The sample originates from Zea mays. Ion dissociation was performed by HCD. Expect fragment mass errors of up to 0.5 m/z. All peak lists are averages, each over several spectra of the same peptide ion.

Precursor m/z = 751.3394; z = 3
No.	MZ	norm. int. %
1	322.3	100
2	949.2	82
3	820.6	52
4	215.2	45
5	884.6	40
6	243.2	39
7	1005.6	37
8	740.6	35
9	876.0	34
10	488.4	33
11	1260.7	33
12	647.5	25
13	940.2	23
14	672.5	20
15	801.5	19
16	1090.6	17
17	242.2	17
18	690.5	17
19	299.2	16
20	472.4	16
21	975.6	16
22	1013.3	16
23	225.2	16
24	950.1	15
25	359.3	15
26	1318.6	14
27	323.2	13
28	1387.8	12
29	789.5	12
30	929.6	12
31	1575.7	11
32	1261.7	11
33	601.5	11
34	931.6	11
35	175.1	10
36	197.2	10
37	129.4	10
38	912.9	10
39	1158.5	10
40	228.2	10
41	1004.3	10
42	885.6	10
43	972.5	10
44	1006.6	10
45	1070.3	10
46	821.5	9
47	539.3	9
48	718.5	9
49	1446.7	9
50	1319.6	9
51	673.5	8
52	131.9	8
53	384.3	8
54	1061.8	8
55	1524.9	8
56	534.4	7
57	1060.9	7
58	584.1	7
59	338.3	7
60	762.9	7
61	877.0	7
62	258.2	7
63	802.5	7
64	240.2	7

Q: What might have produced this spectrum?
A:
1. ELIEQC(+57.02)WSENSADRPDFR (99%)

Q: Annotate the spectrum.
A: y1 (175.1); y2 (322.3); y4 (534.4); y5 (690.5); y9²⁺ (539.3); y11²⁺ (647.5); y12²⁺ (740.6); y13²⁺ (820.6); y14²⁺ (884.6); y15²⁺ (949.2); y16²⁺ (1005.6); b2 (243.2); y5-H2O (672.5); y14-H2O³⁺ (584.1); y15-H2O²⁺ (940.2); b2-H2O (225.2); b3-H2O (338.3); a2 (215.2); y5-H2O isotope (673.5)

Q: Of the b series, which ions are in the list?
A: b2.

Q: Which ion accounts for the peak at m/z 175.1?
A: What appears at m/z 175.1 is y1, namely the last residue (R), charge 1+.